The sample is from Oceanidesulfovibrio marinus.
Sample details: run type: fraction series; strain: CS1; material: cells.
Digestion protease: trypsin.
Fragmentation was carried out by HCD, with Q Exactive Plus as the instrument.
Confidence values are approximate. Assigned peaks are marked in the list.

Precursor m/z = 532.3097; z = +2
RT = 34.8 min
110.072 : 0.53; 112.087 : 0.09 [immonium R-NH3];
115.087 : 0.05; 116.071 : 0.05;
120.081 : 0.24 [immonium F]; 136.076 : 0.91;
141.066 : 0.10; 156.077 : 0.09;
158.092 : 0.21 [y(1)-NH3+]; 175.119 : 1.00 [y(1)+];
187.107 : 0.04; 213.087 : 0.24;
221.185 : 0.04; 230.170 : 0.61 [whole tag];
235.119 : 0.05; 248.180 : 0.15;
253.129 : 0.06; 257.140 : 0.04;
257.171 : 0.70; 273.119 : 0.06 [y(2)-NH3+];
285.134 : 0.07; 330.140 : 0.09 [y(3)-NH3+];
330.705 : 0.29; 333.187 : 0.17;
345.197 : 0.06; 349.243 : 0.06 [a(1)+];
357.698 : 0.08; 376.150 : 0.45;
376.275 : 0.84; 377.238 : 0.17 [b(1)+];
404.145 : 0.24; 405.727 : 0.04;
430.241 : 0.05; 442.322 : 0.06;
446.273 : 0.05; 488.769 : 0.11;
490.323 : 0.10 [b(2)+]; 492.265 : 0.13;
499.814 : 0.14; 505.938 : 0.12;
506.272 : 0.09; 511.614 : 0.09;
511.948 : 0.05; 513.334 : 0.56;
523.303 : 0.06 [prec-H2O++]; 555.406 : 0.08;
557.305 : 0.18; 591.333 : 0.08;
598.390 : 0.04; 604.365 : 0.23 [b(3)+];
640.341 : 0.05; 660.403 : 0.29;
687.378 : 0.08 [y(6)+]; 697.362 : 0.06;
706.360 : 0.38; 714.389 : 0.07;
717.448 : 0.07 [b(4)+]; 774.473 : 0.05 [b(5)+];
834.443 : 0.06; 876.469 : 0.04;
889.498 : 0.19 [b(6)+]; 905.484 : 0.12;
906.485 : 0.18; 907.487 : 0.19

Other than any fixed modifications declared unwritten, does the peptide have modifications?
Yes. Mods: a TMT 6/10/11-plex tag on the N-terminus.

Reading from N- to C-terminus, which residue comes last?
The residue is arginine (R).

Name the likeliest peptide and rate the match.
(+229.16)-FINIGDR
Probability: 0.98
Other contenders: -

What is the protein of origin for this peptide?
Elongation factor P (efp, A0A6P1ZJR4), residues 165 to 171.

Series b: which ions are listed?
b1, b2, b3, b4, b5 and b6.

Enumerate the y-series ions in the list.
y1 and y6.